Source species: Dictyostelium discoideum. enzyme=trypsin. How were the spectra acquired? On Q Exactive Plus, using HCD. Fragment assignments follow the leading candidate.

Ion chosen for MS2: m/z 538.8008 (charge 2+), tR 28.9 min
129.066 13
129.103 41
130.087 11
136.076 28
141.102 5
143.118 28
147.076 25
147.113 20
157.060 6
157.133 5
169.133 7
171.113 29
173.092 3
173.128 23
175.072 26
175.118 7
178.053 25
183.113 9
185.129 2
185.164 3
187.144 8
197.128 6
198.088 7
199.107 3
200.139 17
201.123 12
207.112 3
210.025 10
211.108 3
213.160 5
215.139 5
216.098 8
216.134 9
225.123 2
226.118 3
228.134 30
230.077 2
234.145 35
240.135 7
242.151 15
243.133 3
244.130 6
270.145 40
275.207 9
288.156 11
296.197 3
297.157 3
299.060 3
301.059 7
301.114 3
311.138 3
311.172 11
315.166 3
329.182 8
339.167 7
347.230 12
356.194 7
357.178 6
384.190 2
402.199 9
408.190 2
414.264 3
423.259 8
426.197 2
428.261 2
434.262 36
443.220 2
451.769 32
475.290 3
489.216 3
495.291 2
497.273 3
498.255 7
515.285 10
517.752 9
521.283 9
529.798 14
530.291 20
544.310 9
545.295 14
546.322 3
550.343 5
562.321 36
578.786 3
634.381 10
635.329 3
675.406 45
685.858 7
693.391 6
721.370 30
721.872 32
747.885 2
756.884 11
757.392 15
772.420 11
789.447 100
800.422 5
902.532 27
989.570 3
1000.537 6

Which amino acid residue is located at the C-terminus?
K, that is, lysine.

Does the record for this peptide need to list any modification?
No modification to report.

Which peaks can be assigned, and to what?
129.103 = y1-H2O, 130.087 = y1-NH3, 147.076 = a2, 147.113 = y1, 157.060 = b2-H2O, 173.128 = internal SI-CO, 175.072 = b2, 183.113 = internal SI-H2O, 198.088 = internal QS-H2O, 200.139 = internal IN-CO, 201.123 = internal SI, 216.098 = internal QS, 216.134 = y2-H2O, 228.134 = internal IN, 234.145 = y2, 242.151 = internal LQ, 270.145 = b3-H2O, 288.156 = b3, 297.157 = internal SIN-H2O, 311.172 = internal LQS-H2O, 315.166 = internal SIN, 329.182 = internal LQS, 347.230 = y3, 356.194 = internal NLQ, 384.190 = b4-H2O, 402.199 = b4, 434.262 = y4, 451.769 = y8^2, 495.291 = y9^2, 497.273 = b5-H2O, 498.255 = b5-NH3, 515.285 = b5, 529.798 = precursor-H2O^2, 530.291 = precursor-NH3^2, 544.310 = y5-H2O, 545.295 = y5-NH3, 562.321 = y5, 675.406 = y6, 772.420 = y7-NH3, 789.447 = y7, 902.532 = y8, 989.570 = y9

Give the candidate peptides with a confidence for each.
SSINLQSLSK 0.99